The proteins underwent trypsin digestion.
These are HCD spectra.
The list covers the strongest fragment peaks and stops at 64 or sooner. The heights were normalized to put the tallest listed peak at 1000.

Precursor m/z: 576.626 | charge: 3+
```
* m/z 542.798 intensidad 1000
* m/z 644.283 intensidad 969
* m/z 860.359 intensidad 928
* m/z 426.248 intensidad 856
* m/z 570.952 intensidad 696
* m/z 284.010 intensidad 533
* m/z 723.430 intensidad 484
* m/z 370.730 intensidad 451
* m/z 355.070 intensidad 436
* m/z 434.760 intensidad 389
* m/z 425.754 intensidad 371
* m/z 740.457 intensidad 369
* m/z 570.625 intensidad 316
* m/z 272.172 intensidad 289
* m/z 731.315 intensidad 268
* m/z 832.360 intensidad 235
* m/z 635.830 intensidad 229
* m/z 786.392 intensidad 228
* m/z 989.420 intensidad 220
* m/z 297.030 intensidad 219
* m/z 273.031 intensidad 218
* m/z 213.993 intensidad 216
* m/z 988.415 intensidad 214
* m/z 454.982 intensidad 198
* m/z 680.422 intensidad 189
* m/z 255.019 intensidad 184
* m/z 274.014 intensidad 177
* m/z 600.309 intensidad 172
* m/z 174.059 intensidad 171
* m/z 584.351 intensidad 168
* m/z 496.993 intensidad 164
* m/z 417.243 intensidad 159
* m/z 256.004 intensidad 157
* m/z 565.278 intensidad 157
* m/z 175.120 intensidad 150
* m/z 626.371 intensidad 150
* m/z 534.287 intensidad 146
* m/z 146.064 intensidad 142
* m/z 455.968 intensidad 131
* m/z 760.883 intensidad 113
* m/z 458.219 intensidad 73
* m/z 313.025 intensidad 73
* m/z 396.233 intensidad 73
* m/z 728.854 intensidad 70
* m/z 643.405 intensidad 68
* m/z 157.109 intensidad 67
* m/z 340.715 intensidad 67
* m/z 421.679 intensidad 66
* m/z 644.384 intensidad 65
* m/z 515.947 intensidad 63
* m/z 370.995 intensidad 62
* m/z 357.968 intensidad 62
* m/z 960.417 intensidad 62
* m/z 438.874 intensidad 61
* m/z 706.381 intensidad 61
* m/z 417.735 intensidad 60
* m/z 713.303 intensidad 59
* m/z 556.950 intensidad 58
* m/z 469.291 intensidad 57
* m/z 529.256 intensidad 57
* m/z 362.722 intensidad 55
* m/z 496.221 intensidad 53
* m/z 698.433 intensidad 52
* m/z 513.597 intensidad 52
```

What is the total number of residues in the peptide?
Number of residues: 14.

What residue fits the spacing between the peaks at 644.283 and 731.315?
Observed 87.032, residue mass 87.032, matched to serine (S).

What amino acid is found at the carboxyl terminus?
Arginine, R.

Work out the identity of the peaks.
146.064 = a1; 157.109 = y1-H2O; 174.059 = b1; 175.120 = y1; 272.172 = y2; 370.730 = y6(2+); 421.679 = b7-H2O(2+); 425.754 = y7-H2O(2+); 426.248 = y7-NH3(2+); 434.760 = y7(2+); 458.219 = b3; 469.291 = int PSKR; 529.256 = b4; 534.287 = y9-NH3(2+); 542.798 = y9(2+); 570.625 = precursor-H2O(3+); 570.952 = precursor-NH3(3+); 600.309 = y10(2+); 626.371 = y5-NH3; 635.830 = y11(2+); 643.405 = y5; 644.283 = b5; 713.303 = b6-H2O; 723.430 = y6-NH3; 728.854 = b12(2+); 731.315 = b6; 740.457 = y6; 832.360 = a7; 860.359 = b7; 960.417 = a8; 988.415 = b8; 989.420 = b8 13C

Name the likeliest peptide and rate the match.
[+42.0106]-MQRADSEQPSKRPR [99%]